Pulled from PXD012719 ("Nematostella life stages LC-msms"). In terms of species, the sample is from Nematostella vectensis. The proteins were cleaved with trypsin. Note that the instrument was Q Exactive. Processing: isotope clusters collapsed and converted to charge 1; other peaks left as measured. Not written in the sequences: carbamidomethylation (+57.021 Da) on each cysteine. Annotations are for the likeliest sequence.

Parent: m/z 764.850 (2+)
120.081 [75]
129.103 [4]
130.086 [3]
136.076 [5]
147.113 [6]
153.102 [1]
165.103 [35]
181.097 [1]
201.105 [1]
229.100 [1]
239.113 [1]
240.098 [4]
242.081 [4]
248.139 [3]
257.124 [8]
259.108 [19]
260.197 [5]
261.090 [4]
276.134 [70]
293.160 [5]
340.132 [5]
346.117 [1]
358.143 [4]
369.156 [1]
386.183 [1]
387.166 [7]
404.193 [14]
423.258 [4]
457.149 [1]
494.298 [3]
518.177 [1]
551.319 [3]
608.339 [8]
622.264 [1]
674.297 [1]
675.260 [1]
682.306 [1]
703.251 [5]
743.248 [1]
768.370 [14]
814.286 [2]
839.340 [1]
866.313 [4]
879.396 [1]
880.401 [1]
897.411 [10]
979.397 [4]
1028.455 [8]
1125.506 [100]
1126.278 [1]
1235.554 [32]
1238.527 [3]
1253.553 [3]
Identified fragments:
  147.113 y1
  260.197 y2
  423.258 y3
  494.298 y4
  551.319 y5
  608.339 y6
  768.370 y7
  897.411 y8
  1028.455 y9
  1125.506 y10
  1253.553 y11
  276.134 b2
  404.193 b3
  129.103 y1-H2O
  130.086 y1-NH3
  879.396 y8-H2O
  1235.554 y11-H2O
  682.306 y12-H2O++
  259.108 b2-NH3
  386.183 b3-H2O
  387.166 b3-NH3
  248.139 a2
  201.105 int. PM-CO
  229.100 int. PM
  257.124 int. QQ
  261.090 int. ME
  340.132 int. PME-H2O
  346.117 int. CGGA
  358.143 int. PME
  518.177 int. PMEC
  120.081 F immonium
  136.076 Y immonium
  880.401 y8-H2O M+1
First choice: FQQPMECGGAYLK
Posterior probability: 99%
Calculated mass: 1527.6850 Da; Bond coverage: 11 of 12; Protein match: Calnexin (NEMVEDRAFT_v1g80092, A7RFV3); Residues: 72-84; Measured neutral mass: 1527.685 Da; Order taken from the database: F1-Q2